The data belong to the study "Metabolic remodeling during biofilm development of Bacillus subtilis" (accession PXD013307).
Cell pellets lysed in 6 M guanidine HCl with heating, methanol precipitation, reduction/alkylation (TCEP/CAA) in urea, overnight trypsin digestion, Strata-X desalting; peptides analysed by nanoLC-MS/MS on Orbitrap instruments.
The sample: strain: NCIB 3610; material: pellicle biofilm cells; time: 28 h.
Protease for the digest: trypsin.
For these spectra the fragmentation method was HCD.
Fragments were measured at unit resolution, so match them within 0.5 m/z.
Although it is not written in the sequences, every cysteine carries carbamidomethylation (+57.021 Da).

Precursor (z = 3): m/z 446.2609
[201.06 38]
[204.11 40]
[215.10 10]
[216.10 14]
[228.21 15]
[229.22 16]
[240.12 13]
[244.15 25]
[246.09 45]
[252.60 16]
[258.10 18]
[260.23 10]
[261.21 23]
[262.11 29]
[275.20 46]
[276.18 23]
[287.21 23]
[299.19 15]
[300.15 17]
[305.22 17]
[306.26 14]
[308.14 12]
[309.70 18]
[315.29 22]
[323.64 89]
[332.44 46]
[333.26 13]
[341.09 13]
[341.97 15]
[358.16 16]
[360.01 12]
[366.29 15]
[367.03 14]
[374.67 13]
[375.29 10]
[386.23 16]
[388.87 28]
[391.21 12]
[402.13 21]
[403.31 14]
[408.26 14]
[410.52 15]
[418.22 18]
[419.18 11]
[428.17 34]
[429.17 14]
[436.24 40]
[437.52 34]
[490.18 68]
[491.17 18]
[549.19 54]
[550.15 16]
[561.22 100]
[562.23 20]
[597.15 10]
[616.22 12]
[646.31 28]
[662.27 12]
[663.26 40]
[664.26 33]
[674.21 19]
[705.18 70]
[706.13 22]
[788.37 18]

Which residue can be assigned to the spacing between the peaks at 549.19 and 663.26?
The two peaks differ by 114.07; this matches asparagine (N), residue mass 114.04.

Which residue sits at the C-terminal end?
Lysine, K.

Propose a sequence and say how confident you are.
  KGHIINIASQAGK - 99%

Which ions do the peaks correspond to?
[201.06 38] [?]
[204.11 40] [y2]
[215.10 10] [?]
[216.10 14] [?]
[228.21 15] [?]
[229.22 16] [?]
[240.12 13] [?]
[244.15 25] [?]
[246.09 45] [?]
[252.60 16] [?]
[258.10 18] [?]
[260.23 10] [?]
[261.21 23] [?]
[262.11 29] [?]
[275.20 46] [y3]
[276.18 23] [?]
[287.21 23] [?]
[299.19 15] [?]
[300.15 17] [?]
[305.22 17] [?]
[306.26 14] [?]
[308.14 12] [?]
[309.70 18] [?]
[315.29 22] [?]
[323.64 89] [?]
[332.44 46] [b6²⁺]
[333.26 13] [?]
[341.09 13] [?]
[341.97 15] [?]
[358.16 16] [?]
[360.01 12] [?]
[366.29 15] [?]
[367.03 14] [?]
[374.67 13] [?]
[375.29 10] [?]
[386.23 16] [?]
[388.87 28] [b7²⁺]
[391.21 12] [?]
[402.13 21] [?]
[403.31 14] [?]
[408.26 14] [?]
[410.52 15] [?]
[418.22 18] [b4-H2O]
[419.18 11] [?]
[428.17 34] [?]
[429.17 14] [?]
[436.24 40] [b4]
[437.52 34] [?]
[490.18 68] [y5]
[491.17 18] [y5 isotope]
[549.19 54] [b5]
[550.15 16] [b5 isotope]
[561.22 100] [y6]
[562.23 20] [y6 isotope]
[597.15 10] [?]
[616.22 12] [?]
[646.31 28] [?]
[662.27 12] [?]
[663.26 40] [b6]
[664.26 33] [?]
[674.21 19] [y7]
[705.18 70] [?]
[706.13 22] [?]
[788.37 18] [y8]

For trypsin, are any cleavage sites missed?
The number of missed sites is 1: after K1.

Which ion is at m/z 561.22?
The ion y6 gives the peak at m/z 561.22; it corresponds to the last 6 residues (ASQAGK), charge 1+.

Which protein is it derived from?
Uncharacterized oxidoreductase YqjQ (yqjQ, P54554), residues 131 to 143.